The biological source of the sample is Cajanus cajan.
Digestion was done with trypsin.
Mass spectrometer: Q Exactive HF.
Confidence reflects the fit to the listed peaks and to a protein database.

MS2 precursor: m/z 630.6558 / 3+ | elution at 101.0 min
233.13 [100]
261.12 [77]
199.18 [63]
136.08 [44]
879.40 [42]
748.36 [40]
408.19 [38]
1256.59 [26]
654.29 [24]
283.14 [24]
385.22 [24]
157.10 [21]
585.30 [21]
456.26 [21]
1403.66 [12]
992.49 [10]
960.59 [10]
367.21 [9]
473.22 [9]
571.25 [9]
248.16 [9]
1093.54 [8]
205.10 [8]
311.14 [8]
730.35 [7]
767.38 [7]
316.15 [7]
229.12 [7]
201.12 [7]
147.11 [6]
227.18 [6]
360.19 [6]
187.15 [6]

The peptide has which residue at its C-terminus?
Lysine (K)

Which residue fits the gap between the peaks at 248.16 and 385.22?
Observed difference: 137.06. Matching residue: histidine (H). Residue mass: 137.06.

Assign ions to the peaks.
y(1)+ at 147.11, y(2)+ at 248.16, y(3)+ at 385.22, y(4)+ at 456.26, y(5)+ at 585.30, y(6)+ at 748.36, y(7)+ at 879.40, y(8)+ at 992.49, y(9)+ at 1093.54, y(10)+ at 1256.59, y(11)+ at 1403.66, b(2)+ at 227.18, y(3)-H2O+ at 367.21, y(6)-H2O+ at 730.35, a(2)+ at 199.18, internal-PY-CO at 233.13, internal-PY at 261.12, internal-YF-CO at 283.14, internal-YF at 311.14, internal-PYF at 408.19, internal-PYFY at 571.25, Imm-Y at 136.08

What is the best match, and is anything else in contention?
LLPYFYTLMYEAHTK [almost certain]